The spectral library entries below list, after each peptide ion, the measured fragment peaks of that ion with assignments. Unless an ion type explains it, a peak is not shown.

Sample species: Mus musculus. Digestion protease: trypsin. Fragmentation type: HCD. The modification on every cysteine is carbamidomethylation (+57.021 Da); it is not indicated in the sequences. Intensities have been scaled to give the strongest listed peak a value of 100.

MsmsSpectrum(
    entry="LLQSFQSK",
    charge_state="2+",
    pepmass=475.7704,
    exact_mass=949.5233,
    mz=[101.072, 120.081, 129.103, 130.087, 147.113, 198.088, 199.181, 216.099, 216.135, 227.176, 234.145, 242.150, 276.135, 344.193, 345.178, 353.680, 362.204, 363.167, 509.273, 596.306, 706.354, 707.338, 724.364, 837.449],
    intensity=[28, 30, 51, 9, 18, 5, 100, 8, 5, 18, 22, 8, 6, 8, 14, 18, 12, 11, 14, 38, 14, 40, 34, 14],
    annotation=["Q immonium", "F immonium", "y1-H2O", "y1-NH3", "y1", "internal QS-H2O", "a2", "internal QS", "y2-H2O", "b2", "y2", "internal LQ", "internal FQ", "y3-H2O", "y3-NH3", "y6-H2O 2+", "y3", "internal QSF", "y4", "y5", "y6-H2O", "y6-NH3", "y6", "y7"]
)
Confidence: confident

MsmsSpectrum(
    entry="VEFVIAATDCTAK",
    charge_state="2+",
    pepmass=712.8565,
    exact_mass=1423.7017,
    mz=[102.055, 120.081, 129.102, 130.086, 147.113, 157.133, 185.128, 201.123, 213.160, 219.149, 229.118, 247.144, 277.118, 319.197, 376.186, 447.260, 475.256, 479.228, 594.255, 695.302, 766.339, 837.376, 950.460, 1049.529, 1196.600],
    intensity=[8, 37, 22, 10, 17, 26, 12, 41, 6, 28, 100, 17, 8, 7, 69, 11, 12, 17, 9, 16, 33, 57, 48, 10, 8],
    annotation=["E immonium", "F immonium", "y1-H2O", "y1-NH3", "y1", "internal IA-CO", "internal IA", "a2", "internal VI", "internal FV-CO", "b2", "internal FV", "internal EF", "y3", "b3", "a4", "b4", "y4", "y5", "y6", "y7", "y8", "y9", "y10", "y11"]
)
Confidence: confident

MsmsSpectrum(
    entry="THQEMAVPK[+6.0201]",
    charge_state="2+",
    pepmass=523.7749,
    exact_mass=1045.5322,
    mz=[101.072, 102.056, 104.053, 110.072, 135.123, 136.107, 153.133, 211.119, 221.104, 232.175, 239.114, 250.186, 349.254, 367.173, 460.186, 473.251, 496.217, 514.764, 627.257, 680.284, 698.294, 797.364, 808.431],
    intensity=[4, 13, 4, 26, 100, 8, 25, 6, 4, 21, 49, 97, 4, 11, 10, 9, 8, 9, 6, 4, 26, 11, 10],
    annotation=["Q immonium", "E immonium", "M immonium", "H immonium", "y1-H2O", "y1-NH3", "y1", "a2", "b2-H2O", "y2-H2O", "b2", "y2", "y3", "b3", "internal QEMA", "y8 2+", "b4", "parent-H2O 2+", "b5", "b6-H2O", "b6", "b7", "y7"]
)
Confidence: confident